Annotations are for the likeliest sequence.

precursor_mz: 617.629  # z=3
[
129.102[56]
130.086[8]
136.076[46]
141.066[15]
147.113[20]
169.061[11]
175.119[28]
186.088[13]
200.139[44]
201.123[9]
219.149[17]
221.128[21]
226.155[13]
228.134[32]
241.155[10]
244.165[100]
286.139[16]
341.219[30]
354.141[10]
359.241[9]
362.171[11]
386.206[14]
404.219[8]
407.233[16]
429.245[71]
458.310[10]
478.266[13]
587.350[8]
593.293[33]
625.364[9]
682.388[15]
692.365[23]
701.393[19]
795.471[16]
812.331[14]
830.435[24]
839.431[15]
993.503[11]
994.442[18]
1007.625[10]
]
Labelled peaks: 129.102 is y1-H2O; 130.086 is y1-NH3; 136.076 is immonium Y; 147.113 is y1; 169.061 is b2-NH3; 186.088 is b2; 226.155 is y2-H2O; 244.165 is y2; 286.139 is int. VDA; 354.141 is int. HTD; 362.171 is int. FVD; 407.233 is y3; 478.266 is y4; 593.293 is y5; 692.365 is y6; 812.331 is b7; 839.431 is y7; 994.442 is b9-H2O
Peptide: ANSWHTDVTFVDAYPK 99%
PTMs: none; Molecular formula: C85H119N21O26; Calculated monoisotopic mass: 1849.8635 Da; Share of listed intensity explained: 50%; Bond coverage: 9 of 15; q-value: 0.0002; Stretches of unproven order: A1-N2, S3-D7, V8-T9

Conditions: Proteolysis: trypsin. Instrument = Q Exactive; fragmentation = HCD.